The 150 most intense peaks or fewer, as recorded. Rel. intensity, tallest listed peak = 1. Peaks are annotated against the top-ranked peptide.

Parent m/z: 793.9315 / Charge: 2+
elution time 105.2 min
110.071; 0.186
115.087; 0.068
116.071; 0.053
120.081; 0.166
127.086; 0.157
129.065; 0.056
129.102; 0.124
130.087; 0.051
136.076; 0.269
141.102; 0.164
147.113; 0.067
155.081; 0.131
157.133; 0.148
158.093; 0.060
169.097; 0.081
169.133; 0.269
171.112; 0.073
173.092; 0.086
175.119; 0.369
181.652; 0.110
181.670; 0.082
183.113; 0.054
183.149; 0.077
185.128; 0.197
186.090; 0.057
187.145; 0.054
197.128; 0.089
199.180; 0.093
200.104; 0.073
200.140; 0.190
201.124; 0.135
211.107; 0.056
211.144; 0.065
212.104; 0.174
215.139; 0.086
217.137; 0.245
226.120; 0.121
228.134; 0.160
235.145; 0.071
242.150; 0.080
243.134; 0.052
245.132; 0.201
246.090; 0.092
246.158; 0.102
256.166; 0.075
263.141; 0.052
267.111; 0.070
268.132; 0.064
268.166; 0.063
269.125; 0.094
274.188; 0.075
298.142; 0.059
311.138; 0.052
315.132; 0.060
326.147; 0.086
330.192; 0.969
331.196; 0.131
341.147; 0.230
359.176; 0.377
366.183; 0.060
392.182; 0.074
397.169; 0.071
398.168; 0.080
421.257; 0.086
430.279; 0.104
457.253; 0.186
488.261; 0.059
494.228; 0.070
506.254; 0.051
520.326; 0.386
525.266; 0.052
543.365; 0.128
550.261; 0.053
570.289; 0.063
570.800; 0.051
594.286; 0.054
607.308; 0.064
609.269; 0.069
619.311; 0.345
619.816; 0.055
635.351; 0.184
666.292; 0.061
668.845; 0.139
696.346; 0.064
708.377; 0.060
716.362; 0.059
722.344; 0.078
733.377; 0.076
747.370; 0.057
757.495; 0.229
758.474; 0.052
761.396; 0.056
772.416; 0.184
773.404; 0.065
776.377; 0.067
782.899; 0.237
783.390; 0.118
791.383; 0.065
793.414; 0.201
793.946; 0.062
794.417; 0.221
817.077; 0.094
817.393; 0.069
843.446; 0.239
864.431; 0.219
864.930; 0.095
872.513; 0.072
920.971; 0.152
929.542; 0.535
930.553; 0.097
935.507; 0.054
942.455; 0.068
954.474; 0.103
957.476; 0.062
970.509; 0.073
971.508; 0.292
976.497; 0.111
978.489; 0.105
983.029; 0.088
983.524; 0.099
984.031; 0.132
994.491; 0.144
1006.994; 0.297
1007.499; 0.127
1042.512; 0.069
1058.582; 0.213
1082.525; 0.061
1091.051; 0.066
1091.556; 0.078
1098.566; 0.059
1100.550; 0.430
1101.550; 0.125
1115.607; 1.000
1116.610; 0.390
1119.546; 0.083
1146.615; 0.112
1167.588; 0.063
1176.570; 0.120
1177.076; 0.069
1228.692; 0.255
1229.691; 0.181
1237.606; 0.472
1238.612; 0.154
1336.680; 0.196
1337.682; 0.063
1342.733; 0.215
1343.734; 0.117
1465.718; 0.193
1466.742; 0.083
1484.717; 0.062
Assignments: y(1)-NH3+ at 158.093, y(1)+ at 175.119, a(2)+ at 217.137, b(2)+ at 245.132, y(2)+ at 246.158, b(3)+ at 359.176, y(4)+ at 430.279, y(5)+ at 543.365, y(7)+ at 757.495, y(8)+ at 872.513, y(9)+ at 929.542, y(9)+ M+1 at 930.553, y(10)+ at 1058.582, y(11)+ at 1115.607, y(11)+ M+1 at 1116.610, y(12)+ at 1228.692, y(12)+ M+1 at 1229.691, y(13)+ at 1342.733, y(13)+ M+1 at 1343.734
Ranking: {"LMNLGEGDTLLAIAR": 0.99}
PTMs: none | Formula: C68H119N19O22S | Matched intensity: 24% | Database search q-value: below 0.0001 | Protein: DNA gyrase subunit A (gyrA, P9WG47) | Residues the ladder does not order: L1-M2, T9-L10, A12-I13
Probable second peptide in the scan: LAAQGEVGPGGGPAGDLYVEVHEQAHDVFVR, charge 4, m/z 794.40; its peaks: b(2)+ at 185.128, b(3)+ at 256.166, y(2)+ at 274.188, y(3)+ at 421.257, y(4)+ at 520.326, b(6)+ at 570.289, y(5)+ at 635.351, y(6)+ at 772.416, y(7)+ at 843.446, y(8)+ at 971.508, b(12)+ at 994.491, b(13)+ at 1091.556, y(9)+ at 1100.550, y(10)+ at 1237.606, y(11)+ at 1336.680, y(12)+ at 1465.718

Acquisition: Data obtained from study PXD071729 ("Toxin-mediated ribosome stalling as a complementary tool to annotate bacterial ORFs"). Origin (species): Mycobacterium tuberculosis H37Rv. Digested with trypsin. Source instrument: Orbitrap Eclipse.